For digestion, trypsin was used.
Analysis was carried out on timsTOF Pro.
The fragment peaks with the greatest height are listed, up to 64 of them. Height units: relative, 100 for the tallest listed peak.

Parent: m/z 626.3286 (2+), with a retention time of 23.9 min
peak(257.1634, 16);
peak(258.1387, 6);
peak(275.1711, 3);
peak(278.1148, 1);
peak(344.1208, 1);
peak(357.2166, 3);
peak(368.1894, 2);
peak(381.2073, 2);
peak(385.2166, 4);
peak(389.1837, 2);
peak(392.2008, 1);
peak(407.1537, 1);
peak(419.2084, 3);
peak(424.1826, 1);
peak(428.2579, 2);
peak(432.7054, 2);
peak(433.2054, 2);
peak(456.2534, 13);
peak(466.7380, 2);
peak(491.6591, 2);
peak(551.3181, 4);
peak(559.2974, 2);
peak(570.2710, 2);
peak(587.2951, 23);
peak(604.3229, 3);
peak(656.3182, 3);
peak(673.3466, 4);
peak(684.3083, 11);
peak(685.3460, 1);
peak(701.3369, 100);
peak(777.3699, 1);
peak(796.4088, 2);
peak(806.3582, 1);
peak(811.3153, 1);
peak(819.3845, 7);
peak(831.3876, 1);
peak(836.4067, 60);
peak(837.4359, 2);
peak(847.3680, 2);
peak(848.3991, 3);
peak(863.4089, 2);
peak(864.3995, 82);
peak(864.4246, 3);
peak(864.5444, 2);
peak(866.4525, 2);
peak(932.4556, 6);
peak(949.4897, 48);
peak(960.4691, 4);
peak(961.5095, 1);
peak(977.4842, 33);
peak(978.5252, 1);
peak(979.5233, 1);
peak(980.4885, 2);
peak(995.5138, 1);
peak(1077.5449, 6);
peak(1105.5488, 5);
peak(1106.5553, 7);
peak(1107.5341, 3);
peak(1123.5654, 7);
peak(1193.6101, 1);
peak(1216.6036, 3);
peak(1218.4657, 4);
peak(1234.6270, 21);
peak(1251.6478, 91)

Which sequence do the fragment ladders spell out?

Precursor: m/z 626.3286; charge: 2+; neutral mass: 1250.643 Da.

Stepping through the y ions from the C-terminus, beginning from water plus a proton (19.018):
y2 275.1711: +256.1533 = possibly K + Q
y4 551.3181: +276.1470 = possibly L/I + Y
y6 796.4088: +245.0907 = possibly M + N
Between the last y ion and the whole peptide (MH+): 455.24 = a gap, not read here

b ladder as read from the N-terminus, with a proton (1.007) as the base:
b? 385.2166: +384.2093 = a gap, not read here
b? 456.2534: +71.0368 = A
b? 587.2951: +131.0417 = M
b? 701.3369: +114.0418 = N
b? 864.3995: +163.0626 = Y
b? 977.4842: +113.0847 = L/I
b? 1105.5488: +128.0646 = Q
(MH+ - H2O) less the final b ion: 128.09 = K

Together the steps give <gap 384.2093>AMNYLQK, with each open stretch written as its mass. L is written for L/I.

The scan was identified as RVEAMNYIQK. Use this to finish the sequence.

The gap of 384.2093 is RVE, calculated 384.212.
The whole peptide comes to 1250.644 Da, against 1250.643 measured.

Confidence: high
Marked peaks: {"275.1711": "y(2)", "278.1148": "int(NY)", "368.1894": "b(3)-NH3", "385.2166": "b(3)", "428.2579": "a(4)", "432.7054": "b(7)++", "433.2054": "b(7)++ isotope", "456.2534": "b(4)", "551.3181": "y(4)", "559.2974": "a(5)", "570.2710": "b(5)-NH3", "587.2951": "b(5)", "673.3466": "a(6)", "684.3083": "b(6)-NH3", "701.3369": "b(6)", "796.4088": "y(6)", "836.4067": "a(7)", "847.3680": "b(7)-NH3", "864.3995": "b(7)", "949.4897": "a(8)", "960.4691": "b(8)-NH3", "977.4842": "b(8)", "1077.5449": "y(9)-H2O", "1105.5488": "b(9)", "1106.5553": "b(9) isotope", "1251.6478": "p"}